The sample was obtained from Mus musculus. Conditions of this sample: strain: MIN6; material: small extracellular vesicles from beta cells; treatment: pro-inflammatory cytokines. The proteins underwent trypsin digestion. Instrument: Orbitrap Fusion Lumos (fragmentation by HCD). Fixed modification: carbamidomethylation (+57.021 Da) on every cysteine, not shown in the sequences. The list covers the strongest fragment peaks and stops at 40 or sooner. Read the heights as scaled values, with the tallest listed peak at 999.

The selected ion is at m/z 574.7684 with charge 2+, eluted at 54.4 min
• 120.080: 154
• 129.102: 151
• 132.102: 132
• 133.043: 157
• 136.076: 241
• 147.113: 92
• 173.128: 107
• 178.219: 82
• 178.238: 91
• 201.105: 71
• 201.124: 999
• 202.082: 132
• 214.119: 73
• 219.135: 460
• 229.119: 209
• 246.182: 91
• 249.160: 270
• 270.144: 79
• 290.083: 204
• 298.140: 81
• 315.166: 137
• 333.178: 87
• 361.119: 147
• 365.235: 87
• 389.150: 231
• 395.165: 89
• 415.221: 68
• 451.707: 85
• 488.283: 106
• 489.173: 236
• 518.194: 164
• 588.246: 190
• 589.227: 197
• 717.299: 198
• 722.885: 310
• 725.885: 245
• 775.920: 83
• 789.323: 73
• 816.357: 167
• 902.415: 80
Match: DICEAQVNSL (99%)
Elemental formula: C46H77N13O19S; Error: +3.7 ppm; Bonds covered: 7 of 9; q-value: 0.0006; Observed mass: 1147.522 Da; Residues the ladder does not order: D1-I2, Q6-V7
Peaks accounted for:
• 120.080: 154 <?>
• 129.102: 151 <?>
• 132.102: 132 <y1>
• 133.043: 157 <imm C(cam)>
• 136.076: 241 <?>
• 147.113: 92 <?>
• 173.128: 107 <?>
• 178.219: 82 <?>
• 178.238: 91 <?>
• 201.105: 71 <?>
• 201.124: 999 <a2>
• 202.082: 132 <int. NS>
• 214.119: 73 <int. VN>
• 219.135: 460 <y2>
• 229.119: 209 <b2>
• 246.182: 91 <?>
• 249.160: 270 <?>
• 270.144: 79 <?>
• 290.083: 204 <int. CE>
• 298.140: 81 <?>
• 315.166: 137 <y3-H2O>
• 333.178: 87 <y3>
• 361.119: 147 <int. CEA>
• 365.235: 87 <?>
• 389.150: 231 <b3>
• 395.165: 89 <?>
• 415.221: 68 <y4-NH3>
• 451.707: 85 <?>
• 488.283: 106 <?>
• 489.173: 236 <?>
• 518.194: 164 <b4>
• 588.246: 190 <?>
• 589.227: 197 <b5>
• 717.299: 198 <?>
• 722.885: 310 <?>
• 725.885: 245 <?>
• 775.920: 83 <?>
• 789.323: 73 <?>
• 816.357: 167 <b7>
• 902.415: 80 <y8-H2O>